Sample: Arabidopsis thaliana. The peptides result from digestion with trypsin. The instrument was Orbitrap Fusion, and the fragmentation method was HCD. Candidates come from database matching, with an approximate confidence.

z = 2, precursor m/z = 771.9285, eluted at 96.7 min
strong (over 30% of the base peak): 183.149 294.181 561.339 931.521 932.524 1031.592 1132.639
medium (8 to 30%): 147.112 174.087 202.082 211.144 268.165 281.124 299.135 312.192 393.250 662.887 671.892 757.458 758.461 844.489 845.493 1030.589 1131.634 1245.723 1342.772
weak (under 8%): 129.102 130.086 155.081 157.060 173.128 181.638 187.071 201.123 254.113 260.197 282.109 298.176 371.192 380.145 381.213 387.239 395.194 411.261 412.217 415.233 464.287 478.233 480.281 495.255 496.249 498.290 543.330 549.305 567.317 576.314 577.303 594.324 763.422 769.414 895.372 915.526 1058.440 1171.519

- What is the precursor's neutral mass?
  The calculation (m/z − 1.00728) × 2 returns 1541.842 Da.

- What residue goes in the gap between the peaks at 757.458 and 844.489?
  The residue matching the gap of 87.031 is serine (S), residue mass 87.032.

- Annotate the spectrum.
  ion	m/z
y(1)-H2O+	129.102
y(1)-NH3+	130.086
y(1)+	147.112
internal PG	155.081
internal TV-CO	173.128
a(2)+	174.087
internal PL-CO	183.149
internal TV	201.123
b(2)+	202.082
internal PL	211.144
internal PGL	268.165
b(3)-H2O+	281.124
b(3)-NH3+	282.109
y(2)+	294.181
internal SPL	298.176
b(3)+	299.135
internal PLT	312.192
internal VSSP	371.192
internal SPVP	381.213
b(4)-NH3+	395.194
internal PLTV	411.261
b(4)+	412.217
internal PGLF	415.233
y(4)+	464.287
b(5)-H2O+	495.255
internal PLTVS	498.290
y(5)+	561.339
b(6)-H2O+	594.324
y(7)+	757.458
prec-NH3++	763.422
y(8)+	844.489
y(9)+	931.521
y(10)+	1030.589
y(11)+	1131.634

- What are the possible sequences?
  NSPLTVSSPVPGLFK, probability 0.99

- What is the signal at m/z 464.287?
  Assignment for m/z 464.287: y(4)+, i.e. the last 4 residues (GLFK), charge 1+.

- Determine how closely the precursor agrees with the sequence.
  Expected m/z 771.9299; deviation -1.9 ppm.

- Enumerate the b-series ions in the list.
  b2, b3 and b4.